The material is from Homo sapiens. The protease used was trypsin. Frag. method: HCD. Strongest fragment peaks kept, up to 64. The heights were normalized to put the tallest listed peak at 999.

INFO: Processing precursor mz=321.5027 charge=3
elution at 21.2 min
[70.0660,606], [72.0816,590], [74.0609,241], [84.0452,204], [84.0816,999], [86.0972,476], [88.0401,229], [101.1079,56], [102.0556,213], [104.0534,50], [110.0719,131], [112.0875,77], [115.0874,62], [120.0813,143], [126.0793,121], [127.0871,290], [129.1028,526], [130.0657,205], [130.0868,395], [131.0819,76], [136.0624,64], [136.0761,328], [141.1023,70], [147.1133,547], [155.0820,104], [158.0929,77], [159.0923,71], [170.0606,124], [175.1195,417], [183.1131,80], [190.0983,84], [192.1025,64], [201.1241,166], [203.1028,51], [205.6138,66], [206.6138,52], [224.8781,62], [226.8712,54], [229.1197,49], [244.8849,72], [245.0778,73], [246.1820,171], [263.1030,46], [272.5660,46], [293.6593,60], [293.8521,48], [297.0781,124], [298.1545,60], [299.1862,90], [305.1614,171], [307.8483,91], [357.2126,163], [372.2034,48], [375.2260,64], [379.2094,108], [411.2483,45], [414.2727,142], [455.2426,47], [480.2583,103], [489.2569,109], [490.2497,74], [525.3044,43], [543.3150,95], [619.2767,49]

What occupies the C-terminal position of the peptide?
K = lysine.

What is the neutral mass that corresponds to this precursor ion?
Applying (m/z − 1.00728) × 3 yields 961.486 Da.

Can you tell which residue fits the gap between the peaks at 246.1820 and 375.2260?
Between the peaks lies a gap of 129.0440, matching glutamate (E), for which the residue mass is 129.0426.

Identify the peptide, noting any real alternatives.
KWGTDEVK (0.99)

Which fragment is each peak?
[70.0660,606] ?, [72.0816,590] imm V, [74.0609,241] y1++, [84.0452,204] imm E-H2O, [84.0816,999] imm K-NH3, [86.0972,476] ?, [88.0401,229] imm D, [101.1079,56] a1, [102.0556,213] imm E, [104.0534,50] ?, [110.0719,131] ?, [112.0875,77] ?, [115.0874,62] ?, [120.0813,143] ?, [126.0793,121] ?, [127.0871,290] ?, [129.1028,526] y1-H2O, [130.0657,205] ?, [130.0868,395] y1-NH3, [131.0819,76] ?, [136.0624,64] ?, [136.0761,328] ?, [141.1023,70] ?, [147.1133,547] y1, [155.0820,104] ?, [158.0929,77] b2++, [159.0923,71] imm W, [170.0606,124] ?, [175.1195,417] ?, [183.1131,80] ?, [190.0983,84] ?, [192.1025,64] ?, [201.1241,166] ?, [203.1028,51] ?, [205.6138,66] ?, [206.6138,52] ?, [224.8781,62] ?, [226.8712,54] ?, [229.1197,49] ?, [244.8849,72] ?, [245.0778,73] ?, [246.1820,171] y2, [263.1030,46] ?, [272.5660,46] ?, [293.6593,60] ?, [293.8521,48] ?, [297.0781,124] ?, [298.1545,60] b2-NH3, [299.1862,90] ?, [305.1614,171] ?, [307.8483,91] ?, [357.2126,163] y3-H2O, [372.2034,48] b3, [375.2260,64] y3, [379.2094,108] ?, [411.2483,45] ?, [414.2727,142] ?, [455.2426,47] b4-H2O, [480.2583,103] ?, [489.2569,109] ?, [490.2497,74] y4, [525.3044,43] ?, [543.3150,95] ?, [619.2767,49] ?

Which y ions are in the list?
y1, y2, y3 and y4.

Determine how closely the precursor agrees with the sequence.
That is an error of -0.6 ppm, since the calculated m/z is 321.5029.

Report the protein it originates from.
Annexin A4 (ANXA4, P09525), residues 185 to 192.

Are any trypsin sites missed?
1 missed, following K1.